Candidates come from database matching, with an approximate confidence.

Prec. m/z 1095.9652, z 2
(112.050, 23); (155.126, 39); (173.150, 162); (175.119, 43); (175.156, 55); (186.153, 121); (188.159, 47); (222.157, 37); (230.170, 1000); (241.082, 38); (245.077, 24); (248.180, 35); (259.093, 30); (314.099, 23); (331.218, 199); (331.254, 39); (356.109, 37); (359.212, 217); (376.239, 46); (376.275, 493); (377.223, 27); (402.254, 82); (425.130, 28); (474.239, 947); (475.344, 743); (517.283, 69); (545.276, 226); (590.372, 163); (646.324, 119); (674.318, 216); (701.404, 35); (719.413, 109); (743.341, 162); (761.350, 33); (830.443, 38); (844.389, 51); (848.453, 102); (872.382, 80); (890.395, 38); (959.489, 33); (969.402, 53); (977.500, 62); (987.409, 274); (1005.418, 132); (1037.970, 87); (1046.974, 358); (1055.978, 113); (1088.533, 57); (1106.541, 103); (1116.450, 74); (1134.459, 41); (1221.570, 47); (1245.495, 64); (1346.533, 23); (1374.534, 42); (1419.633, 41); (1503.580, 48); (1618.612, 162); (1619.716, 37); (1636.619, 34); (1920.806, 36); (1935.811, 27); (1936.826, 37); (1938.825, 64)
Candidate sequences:
- (+229.16)-EDAES(+79.97)EDEEEEDVK(+229.16) [high]
Mass error: +0.7 ppm
Cleavages seen: 12 of 13
Observed mass: 2189.916 Da
Cleavage: one end was not made by the enzyme
Order taken from the database: S5-E6
Explained peaks:
intact tag 230.170
int(EE-18) 241.082
int(ED) 245.077
int(EE) 259.093
a1 331.218
b1 359.212
y1 376.275
b2 474.239
y2 475.344
a3 517.283
b3 545.276
y3 590.372
a4 646.324
b4 674.318
y4-18 701.404
y4 719.413
b5-98 743.341
y5-18 830.443
y5 848.453
b6-98 872.382
y6-18 959.489
y6 977.500
b7-98 987.409
precursor-98(2+) 1046.974
y7-18 1088.533
y7 1106.541
b8-98 1116.450
y8 1221.570
b9-98 1245.495
b10-98 1374.534
y10-98 1419.633
b11-98 1503.580
b12-98 1618.612
y12-98 1619.716

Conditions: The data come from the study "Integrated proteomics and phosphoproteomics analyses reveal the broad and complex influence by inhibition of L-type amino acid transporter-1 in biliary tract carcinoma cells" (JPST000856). organism=Homo sapiens. Sample details: strain: HuCCT1; material: biliary tract cancer cells; extract: IMAC phosphopeptide enrichment. Peptides were generated by digestion with trypsin. MS/MS acquired on Q Exactive.